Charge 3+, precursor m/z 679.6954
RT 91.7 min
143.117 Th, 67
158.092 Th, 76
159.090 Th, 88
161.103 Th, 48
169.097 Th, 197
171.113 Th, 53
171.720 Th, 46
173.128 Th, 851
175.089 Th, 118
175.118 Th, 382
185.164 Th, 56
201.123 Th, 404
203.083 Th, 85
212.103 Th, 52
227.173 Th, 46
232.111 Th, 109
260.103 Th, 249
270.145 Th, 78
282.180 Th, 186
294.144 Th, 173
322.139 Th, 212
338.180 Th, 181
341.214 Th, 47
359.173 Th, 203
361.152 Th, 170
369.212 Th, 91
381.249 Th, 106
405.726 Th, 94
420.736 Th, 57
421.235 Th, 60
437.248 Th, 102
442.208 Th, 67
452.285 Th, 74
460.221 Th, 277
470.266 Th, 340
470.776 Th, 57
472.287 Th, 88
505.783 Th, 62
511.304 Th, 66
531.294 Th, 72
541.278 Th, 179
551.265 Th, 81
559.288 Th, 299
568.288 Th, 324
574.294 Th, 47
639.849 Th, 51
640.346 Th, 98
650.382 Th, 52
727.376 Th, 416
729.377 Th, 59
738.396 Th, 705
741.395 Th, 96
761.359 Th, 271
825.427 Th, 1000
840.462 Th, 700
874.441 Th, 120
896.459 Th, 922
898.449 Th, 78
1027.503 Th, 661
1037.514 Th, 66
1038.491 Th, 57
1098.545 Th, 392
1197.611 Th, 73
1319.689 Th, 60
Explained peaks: internal VA-CO at 143.117, y1-NH3 at 158.092, internal PA at 169.097, internal VA at 171.113, a2 at 173.128, internal AM-CO at 175.089, y1 at 175.118, b2 at 201.123, internal AM at 203.083, internal VC(cam)-CO at 232.111, internal VC(cam) at 260.103, internal PAI at 282.180, y2 at 338.180, internal VC(cam)V at 359.173, b3 at 361.152, internal VPAI at 381.249, y3 at 437.248, b4-H2O at 442.208, internal PAIVA at 452.285, b4 at 460.221, a5 at 531.294, b5-H2O at 541.278, y4-NH3 at 551.265, b5 at 559.288, y4 at 568.288, b7 at 727.376, y6 at 738.396, y7 at 825.427, b8 at 840.462, y8 at 896.459, y9 at 1027.503, y10 at 1098.545, y11 at 1197.611
Suggested sequence: TVC(cam)VVPAIVAMASGIMVYR, near certain
Mods: carbamidomethylation on C3; Share of listed intensity explained: 78%; Bonds covered: 15 of 18; Source protein: Nitrate/nitrite transporter (PTTT1_LOCUS48196, A0A8J9X9F9); Residues: 200-218; Organism: Phaeodactylum tricornutum; Observed mass: 2036.064 Da; Order not shown by the fragments: T1-V2, P6-A7, G14-I15

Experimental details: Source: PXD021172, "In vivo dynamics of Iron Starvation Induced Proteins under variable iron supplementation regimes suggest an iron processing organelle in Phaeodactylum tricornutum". The sample was prepared from Phaeodactylum tricornutum. Sample conditions: material: cells. The protease here was trypsin. Spectrometer: Q Exactive Plus.